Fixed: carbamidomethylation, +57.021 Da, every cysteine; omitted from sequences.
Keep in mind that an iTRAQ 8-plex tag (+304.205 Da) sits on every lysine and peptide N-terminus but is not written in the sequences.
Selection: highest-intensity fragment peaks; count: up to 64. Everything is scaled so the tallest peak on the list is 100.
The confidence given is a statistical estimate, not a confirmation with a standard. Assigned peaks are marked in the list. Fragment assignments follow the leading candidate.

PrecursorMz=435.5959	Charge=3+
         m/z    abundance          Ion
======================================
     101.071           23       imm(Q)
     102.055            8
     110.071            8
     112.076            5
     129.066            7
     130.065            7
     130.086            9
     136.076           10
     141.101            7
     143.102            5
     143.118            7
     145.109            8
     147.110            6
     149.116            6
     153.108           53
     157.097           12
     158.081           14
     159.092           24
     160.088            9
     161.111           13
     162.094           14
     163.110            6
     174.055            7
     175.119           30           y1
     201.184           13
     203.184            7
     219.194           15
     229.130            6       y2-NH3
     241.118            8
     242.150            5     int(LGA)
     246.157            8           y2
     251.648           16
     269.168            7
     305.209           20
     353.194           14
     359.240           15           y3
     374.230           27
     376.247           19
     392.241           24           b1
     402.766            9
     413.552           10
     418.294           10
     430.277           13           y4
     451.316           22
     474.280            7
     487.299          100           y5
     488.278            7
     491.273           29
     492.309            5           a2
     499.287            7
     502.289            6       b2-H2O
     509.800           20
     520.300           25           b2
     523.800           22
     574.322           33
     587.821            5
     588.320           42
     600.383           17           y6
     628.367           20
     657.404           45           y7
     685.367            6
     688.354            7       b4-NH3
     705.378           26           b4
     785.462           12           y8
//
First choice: SQQGLGALAR
Confidence: 90%
Chemical formula: C48[13C]7H97N18[15N]O17
Matched intensity: 36%
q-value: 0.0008
Source protein: Mitochondrial import inner membrane translocase subunit TIM50 (PTTT1_LOCUS1416, A0A8J9X0N9)
Residues: 194-203
Species: Phaeodactylum tricornutum
Neutral mass: 1303.766 Da
Order not fixed by the main ion series: none

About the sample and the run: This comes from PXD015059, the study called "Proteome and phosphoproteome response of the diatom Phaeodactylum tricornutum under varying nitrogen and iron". The sample material stems from Phaeodactylum tricornutum. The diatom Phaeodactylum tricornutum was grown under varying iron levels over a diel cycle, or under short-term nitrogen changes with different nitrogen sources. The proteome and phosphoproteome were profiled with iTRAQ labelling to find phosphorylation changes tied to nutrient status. Recorded for this sample: material: cells. Proteins were subjected to digestion with trypsin. Data acquired on LTQ Orbitrap Velos.